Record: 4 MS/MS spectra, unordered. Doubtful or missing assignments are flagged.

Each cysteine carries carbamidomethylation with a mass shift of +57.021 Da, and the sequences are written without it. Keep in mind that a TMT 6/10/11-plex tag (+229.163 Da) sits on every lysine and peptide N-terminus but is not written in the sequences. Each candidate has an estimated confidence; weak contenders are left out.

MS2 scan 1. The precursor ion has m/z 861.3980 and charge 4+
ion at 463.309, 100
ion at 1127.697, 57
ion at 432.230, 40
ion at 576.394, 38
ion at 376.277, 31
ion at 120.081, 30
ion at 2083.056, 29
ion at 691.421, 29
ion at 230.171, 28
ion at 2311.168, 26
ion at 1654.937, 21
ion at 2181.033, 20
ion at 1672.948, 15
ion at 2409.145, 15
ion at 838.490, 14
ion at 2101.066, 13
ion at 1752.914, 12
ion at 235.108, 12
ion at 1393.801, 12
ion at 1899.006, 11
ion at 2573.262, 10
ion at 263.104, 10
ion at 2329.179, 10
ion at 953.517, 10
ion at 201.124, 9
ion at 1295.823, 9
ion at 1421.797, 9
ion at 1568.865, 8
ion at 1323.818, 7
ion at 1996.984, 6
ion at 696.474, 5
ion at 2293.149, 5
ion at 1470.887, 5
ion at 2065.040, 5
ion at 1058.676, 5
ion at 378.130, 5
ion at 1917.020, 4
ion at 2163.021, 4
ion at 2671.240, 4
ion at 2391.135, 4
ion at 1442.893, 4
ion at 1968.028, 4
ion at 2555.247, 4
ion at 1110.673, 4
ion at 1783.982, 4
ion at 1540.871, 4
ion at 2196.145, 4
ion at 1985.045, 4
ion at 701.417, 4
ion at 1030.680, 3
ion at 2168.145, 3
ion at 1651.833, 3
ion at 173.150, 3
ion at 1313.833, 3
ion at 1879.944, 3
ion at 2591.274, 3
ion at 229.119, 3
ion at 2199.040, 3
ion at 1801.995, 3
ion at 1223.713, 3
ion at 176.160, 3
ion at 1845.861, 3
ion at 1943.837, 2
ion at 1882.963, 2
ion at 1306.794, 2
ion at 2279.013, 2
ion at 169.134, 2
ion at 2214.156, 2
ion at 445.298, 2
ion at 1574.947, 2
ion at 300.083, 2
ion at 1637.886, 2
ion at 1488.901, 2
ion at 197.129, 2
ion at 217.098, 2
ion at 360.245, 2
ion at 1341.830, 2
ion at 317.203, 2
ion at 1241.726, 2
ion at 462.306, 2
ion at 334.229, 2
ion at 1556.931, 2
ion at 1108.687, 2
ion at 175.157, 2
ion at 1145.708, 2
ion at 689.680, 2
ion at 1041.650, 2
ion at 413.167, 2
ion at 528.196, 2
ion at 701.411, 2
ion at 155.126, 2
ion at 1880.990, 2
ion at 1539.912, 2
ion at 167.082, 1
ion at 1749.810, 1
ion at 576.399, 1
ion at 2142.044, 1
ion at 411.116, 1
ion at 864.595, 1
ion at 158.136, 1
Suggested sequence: SDLRKS[+79.9663]PVFS[+79.9663]DEDS[+79.9663]DLDFDISK
Est. probability: 0.90
Monoisotopic mass: 3441.5640 Da
Bonds covered: 12 of 21
Species: Homo sapiens
Measured neutral mass: 3441.563 Da
Identified fragments: 120.08 (imm F); 169.13 (internal PV-CO); 197.13 (internal PV); 201.12 (internal IS); 229.12 (internal DL); 230.17 (tag ion); 235.11 (internal DF-CO); 263.10 (internal DF); 317.20 (b1); 376.28 (y1); 378.13 (internal DFD); 432.23 (b2); 445.30 (y2-H2O); 463.31 (y2); 576.39 (y3); 691.42 (y4); 701.42 (b4); 838.49 (y5); 953.52 (y6); 1030.68 (a5); 1041.65 (b5-NH3); 1058.68 (b5); 1127.70 (b6-H3PO4); 1323.82 (b8-H3PO4); 1393.80 (a8); 1421.80 (b8); 1470.89 (b9-H3PO4); 1540.87 (a9); 1568.87 (b9); 1637.89 (b10-H3PO4); 1752.91 (b11-H3PO4); 1996.98 (b13-H3PO4); 2279.01 (b15-H3PO4)

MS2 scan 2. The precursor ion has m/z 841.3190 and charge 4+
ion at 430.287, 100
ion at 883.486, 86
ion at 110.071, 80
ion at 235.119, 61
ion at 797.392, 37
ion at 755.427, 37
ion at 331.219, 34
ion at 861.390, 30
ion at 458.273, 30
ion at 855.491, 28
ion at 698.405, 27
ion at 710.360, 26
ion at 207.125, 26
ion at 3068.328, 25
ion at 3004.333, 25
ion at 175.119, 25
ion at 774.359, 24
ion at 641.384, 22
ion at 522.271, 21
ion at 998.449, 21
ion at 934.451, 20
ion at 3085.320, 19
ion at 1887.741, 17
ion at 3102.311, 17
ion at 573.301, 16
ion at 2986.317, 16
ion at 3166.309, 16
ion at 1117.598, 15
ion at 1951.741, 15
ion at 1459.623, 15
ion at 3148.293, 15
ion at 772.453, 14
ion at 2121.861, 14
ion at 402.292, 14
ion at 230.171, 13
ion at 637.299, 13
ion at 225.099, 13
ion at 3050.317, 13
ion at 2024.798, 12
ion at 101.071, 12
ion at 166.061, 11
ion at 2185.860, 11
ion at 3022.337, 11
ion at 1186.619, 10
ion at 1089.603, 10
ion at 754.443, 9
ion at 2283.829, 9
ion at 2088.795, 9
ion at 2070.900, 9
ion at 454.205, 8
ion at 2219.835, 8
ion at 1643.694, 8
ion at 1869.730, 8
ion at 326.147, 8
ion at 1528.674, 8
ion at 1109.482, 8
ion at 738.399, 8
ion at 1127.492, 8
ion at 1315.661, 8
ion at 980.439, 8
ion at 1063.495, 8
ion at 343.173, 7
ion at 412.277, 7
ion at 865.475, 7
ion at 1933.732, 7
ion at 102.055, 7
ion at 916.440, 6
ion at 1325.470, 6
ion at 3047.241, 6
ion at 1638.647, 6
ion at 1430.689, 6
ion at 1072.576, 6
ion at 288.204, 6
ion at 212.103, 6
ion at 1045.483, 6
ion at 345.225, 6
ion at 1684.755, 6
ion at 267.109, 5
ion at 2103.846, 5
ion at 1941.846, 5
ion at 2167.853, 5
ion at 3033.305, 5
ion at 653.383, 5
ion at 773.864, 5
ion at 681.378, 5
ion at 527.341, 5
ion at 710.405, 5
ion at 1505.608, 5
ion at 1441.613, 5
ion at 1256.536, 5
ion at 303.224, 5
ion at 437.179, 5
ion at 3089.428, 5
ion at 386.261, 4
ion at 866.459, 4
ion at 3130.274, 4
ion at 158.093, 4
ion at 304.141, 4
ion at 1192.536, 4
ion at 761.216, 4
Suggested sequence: TVPNGGQPHS[+79.9663]EDDS[+79.9663]S[+79.9663]EEEHSHDSM[+15.9949]IR
Est. probability: 0.95
Monoisotopic mass: 3361.2472 Da
Bonds covered: 19 of 25
Species: Homo sapiens
Measured neutral mass: 3361.247 Da
Identified fragments: 101.07 (imm Q); 102.06 (imm E); 110.07 (imm H); 158.09 (y1-NH3); 175.12 (y1); 207.13 (internal PH-CO); 212.10 (internal PN); 225.10 (internal HS); 230.17 (tag ion); 235.12 (internal PH); 267.11 (internal EH); 288.20 (y2); 303.22 (a1); 326.15 (internal PNGG); 331.22 (b1); 402.29 (a2); 412.28 (b2-H2O); 430.29 (b2); 454.21 (internal PNGGQ); 458.27 (y4-CH4SO); 522.27 (y4); 527.34 (b3); 573.30 (y5-CH4SO); 637.30 (y5); 641.38 (b4); 681.38 (b5-NH3); 698.41 (b5); 710.36 (y6-CH4SO); 738.40 (b6-NH3); 755.43 (b6); 761.22 (internal PHS[+79.9663]EDD); 774.36 (y6); 797.39 (y7-CH4SO); 855.49 (a7); 861.39 (y7); 865.48 (b7-H2O); 866.46 (b7-NH3); 883.49 (b7); 934.45 (y8-CH4SO); 980.44 (y8-H2O); 998.45 (y8); 1063.50 (y9-CH4SO); 1089.60 (a9); 1109.48 (y9-H2O); 1117.60 (b9); 1127.49 (y9); 1186.62 (b10-H3PO4); 1192.54 (y10-CH4SO); 1256.54 (y10); 1315.66 (b11-H3PO4); 1430.69 (b12-H3PO4); 1528.67 (b12); 1643.69 (b13)

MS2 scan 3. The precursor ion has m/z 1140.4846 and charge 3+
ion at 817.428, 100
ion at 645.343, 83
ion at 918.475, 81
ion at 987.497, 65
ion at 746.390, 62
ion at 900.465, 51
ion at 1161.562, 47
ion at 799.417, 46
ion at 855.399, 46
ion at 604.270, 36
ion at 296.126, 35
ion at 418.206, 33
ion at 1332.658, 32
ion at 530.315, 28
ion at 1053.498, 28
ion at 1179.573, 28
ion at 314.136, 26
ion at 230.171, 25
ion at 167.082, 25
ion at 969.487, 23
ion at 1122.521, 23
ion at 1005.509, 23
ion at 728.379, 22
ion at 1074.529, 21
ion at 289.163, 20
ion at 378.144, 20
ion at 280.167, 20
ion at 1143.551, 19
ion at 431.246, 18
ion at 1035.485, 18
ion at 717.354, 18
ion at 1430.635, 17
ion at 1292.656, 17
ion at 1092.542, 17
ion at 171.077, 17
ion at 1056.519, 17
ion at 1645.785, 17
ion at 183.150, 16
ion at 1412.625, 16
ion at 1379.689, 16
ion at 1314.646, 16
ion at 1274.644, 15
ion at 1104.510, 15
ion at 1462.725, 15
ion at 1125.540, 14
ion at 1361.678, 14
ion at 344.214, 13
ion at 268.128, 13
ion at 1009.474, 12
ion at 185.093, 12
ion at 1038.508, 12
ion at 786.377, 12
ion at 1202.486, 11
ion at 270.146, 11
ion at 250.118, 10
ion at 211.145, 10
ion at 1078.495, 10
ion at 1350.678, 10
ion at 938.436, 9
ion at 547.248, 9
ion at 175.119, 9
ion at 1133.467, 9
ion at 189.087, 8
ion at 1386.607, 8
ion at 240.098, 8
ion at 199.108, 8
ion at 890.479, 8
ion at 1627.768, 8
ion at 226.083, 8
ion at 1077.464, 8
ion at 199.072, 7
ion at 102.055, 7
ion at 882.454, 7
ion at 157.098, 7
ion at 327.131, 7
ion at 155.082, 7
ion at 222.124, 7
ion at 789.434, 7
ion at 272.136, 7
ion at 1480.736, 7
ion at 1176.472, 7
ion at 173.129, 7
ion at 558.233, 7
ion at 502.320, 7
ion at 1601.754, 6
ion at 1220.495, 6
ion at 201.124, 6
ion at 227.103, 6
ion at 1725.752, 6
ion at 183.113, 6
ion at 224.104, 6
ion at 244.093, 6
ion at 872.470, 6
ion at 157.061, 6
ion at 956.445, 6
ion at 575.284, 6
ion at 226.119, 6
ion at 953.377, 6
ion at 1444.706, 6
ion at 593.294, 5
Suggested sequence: NSVDTATSSSLSTPSEPLSPT[+79.9663]S[+79.9663]S[+79.9663]LGEERN
Est. probability: 0.75
Not ruled out: NSVDTATSSSLSTPS[+79.9663]EPLSPTS[+79.9663]S[+79.9663]LGEERN 0.10; NSVDTATSSSLSTPSEPLS[+79.9663]PT[+79.9663]SS[+79.9663]LGEERN 0.10
The site of the modification is ambiguous.
Species: Homo sapiens
Measured neutral mass: 3418.432 Da
Identified fragments for the leading candidate: 102.06 (imm E); 157.10 (internal PS-CO); 167.08 (internal PS-H2O); 171.08 (internal TS-H2O); 173.13 (internal SL-CO); 183.11 (internal SL-H2O); 183.15 (internal PL-CO); 185.09 (internal PS); 189.09 (internal TS); 199.11 (internal TP); 201.12 (internal SL); 211.15 (internal PL); 227.10 (internal EP); 230.17 (tag ion); 272.14 (y2-NH3); 289.16 (y2); 296.13 (internal PSE-H2O); 314.14 (internal PSE); 344.21 (b1); 418.21 (y3); 431.25 (b2); 502.32 (a3); 530.32 (b3); 547.25 (y4); 604.27 (y5); 645.34 (b4); 717.35 (y6); 728.38 (b5-H2O); 746.39 (b5); 786.38 (y7-H3PO4); 789.43 (a6); 799.42 (b6-H2O); 817.43 (b6); 890.48 (a7); 900.47 (b7-H2O); 918.48 (b7); 953.38 (y8-H3PO4); 987.50 (b8-H2O); 1005.51 (b8); 1074.53 (b9-H2O); 1092.54 (b9); 1161.56 (b10-H2O); 1179.57 (b10); 1274.64 (b11-H2O); 1292.66 (b11); 1361.68 (b12-H2O); 1379.69 (b12); 1462.73 (b13-H2O); 1480.74 (b13)

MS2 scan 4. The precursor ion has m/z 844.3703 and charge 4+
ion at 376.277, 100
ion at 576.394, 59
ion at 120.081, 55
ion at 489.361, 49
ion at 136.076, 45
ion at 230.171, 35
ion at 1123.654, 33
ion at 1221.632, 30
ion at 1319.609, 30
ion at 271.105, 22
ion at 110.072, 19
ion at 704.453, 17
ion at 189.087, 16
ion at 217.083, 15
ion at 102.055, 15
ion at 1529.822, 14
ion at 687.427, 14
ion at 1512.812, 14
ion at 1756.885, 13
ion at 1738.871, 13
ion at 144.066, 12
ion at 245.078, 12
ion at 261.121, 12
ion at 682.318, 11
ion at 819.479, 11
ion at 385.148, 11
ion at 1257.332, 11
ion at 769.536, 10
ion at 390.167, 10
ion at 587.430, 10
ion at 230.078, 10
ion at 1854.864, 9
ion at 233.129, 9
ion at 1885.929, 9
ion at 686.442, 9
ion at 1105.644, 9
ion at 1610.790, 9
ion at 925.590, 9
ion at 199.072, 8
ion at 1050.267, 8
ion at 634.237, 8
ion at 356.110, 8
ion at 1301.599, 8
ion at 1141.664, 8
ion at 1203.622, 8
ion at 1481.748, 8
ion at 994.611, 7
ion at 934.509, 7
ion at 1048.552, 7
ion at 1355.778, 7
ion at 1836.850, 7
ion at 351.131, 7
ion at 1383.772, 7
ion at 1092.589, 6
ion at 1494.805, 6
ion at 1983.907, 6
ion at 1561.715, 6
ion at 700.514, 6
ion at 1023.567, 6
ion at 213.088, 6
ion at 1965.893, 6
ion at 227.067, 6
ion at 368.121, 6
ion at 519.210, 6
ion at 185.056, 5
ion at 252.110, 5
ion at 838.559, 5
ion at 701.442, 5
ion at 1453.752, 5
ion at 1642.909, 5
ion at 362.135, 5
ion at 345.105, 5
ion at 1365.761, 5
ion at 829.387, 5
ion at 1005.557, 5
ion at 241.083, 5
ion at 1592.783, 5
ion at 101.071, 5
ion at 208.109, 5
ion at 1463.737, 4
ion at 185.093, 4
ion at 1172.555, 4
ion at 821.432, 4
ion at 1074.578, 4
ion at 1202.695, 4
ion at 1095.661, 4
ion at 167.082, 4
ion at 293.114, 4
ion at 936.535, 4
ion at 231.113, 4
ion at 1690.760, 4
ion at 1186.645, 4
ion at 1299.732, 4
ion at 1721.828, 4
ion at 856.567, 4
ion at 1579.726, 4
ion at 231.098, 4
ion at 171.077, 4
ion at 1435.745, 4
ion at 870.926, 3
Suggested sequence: KLS[+79.9663]SS[+79.9663]S[+79.9663]EPYEEDEFNDDQSIK
Est. probability: 0.40
Not ruled out: KLS[+79.9663]S[+79.9663]SS[+79.9663]EPYEEDEFNDDQSIK 0.25; KLSS[+79.9663]S[+79.9663]S[+79.9663]EPYEEDEFNDDQSIK 0.25
The site of the modification is ambiguous.
Species: Homo sapiens
Measured neutral mass: 3373.452 Da
Identified fragments for the leading candidate: 101.07 (imm Q); 102.06 (imm E); 120.08 (imm F); 136.08 (imm Y); 230.17 (tag ion); 345.11 (internal NDD); 368.12 (internal LS[+79.9663]S); 376.28 (y1); 390.17 (internal EPY); 489.36 (y2); 519.21 (internal EPYE); 576.39 (y3); 587.43 (b1); 634.24 (internal PYEED); 686.44 (y4-H2O); 687.43 (y4-NH3); 700.51 (b2); 704.45 (y4); 769.54 (b3-H3PO4); 819.48 (y5); 856.57 (b4-H3PO4); 934.51 (y6); 936.54 (b4-H2O); 1023.57 (b5-H3PO4); 1048.55 (y7); 1319.61 (b7-H3PO4); 1579.73 (b9-H3PO4)

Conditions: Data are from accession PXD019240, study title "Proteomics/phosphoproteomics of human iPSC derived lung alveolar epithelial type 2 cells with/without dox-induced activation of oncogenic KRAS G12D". The specimen is from Homo sapiens. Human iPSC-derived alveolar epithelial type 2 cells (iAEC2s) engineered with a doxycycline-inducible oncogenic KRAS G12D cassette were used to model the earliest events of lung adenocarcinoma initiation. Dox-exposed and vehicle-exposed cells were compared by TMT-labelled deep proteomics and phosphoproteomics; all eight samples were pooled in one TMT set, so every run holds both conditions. Enzymatic digestion was performed using trypsin. What were the spectra measured on? Q Exactive HF-X. Fragment m/z values are singly charged equivalents where a charge could be assigned, and as recorded otherwise.